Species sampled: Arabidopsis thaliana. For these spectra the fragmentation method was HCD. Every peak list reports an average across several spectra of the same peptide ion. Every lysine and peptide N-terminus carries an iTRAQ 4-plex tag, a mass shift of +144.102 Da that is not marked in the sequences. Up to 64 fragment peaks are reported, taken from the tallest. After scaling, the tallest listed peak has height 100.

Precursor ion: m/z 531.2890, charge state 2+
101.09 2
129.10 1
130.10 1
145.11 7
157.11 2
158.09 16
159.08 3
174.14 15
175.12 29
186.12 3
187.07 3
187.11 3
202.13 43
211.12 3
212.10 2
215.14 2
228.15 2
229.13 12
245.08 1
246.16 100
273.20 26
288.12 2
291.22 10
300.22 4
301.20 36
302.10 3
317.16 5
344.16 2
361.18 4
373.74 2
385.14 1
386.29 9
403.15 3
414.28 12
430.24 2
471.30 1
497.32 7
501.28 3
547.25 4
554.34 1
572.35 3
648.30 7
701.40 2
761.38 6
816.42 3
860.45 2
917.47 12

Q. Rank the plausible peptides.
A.
- GVLTGEDAR (99%)

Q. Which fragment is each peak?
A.
145.11	tag ion
157.11	y1-18
158.09	y1-17
159.08	internal TG
174.14	a1
175.12	y1
187.07	internal GE
202.13	b1
215.14	internal LT
228.15	y2-18
229.13	y2-17
245.08	internal ED
246.16	y2
273.20	a2
288.12	internal TGE
301.20	b2
302.10	internal GED
344.16	y3-17
361.18	y3
386.29	a3
403.15	internal TGED
414.28	b3
497.32	b4-18
547.25	y5
554.34	b5-18
572.35	b5
648.30	y6
701.40	b6
761.38	y7
816.42	b7
860.45	y8

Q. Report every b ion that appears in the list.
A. b1, b2, b3, b5, b6 and b7.

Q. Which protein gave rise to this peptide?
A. Glycolate oxidase 1 (GLO1, Q9LRR9), residues 231 to 239; the same sequence is also encoded elsewhere (other genes: 1).

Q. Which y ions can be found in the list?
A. y1, y2, y3, y5, y6, y7 and y8.

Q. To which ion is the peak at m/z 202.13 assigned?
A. The signal at m/z 202.13 corresponds to b1, namely the first residue (G), charge 1+.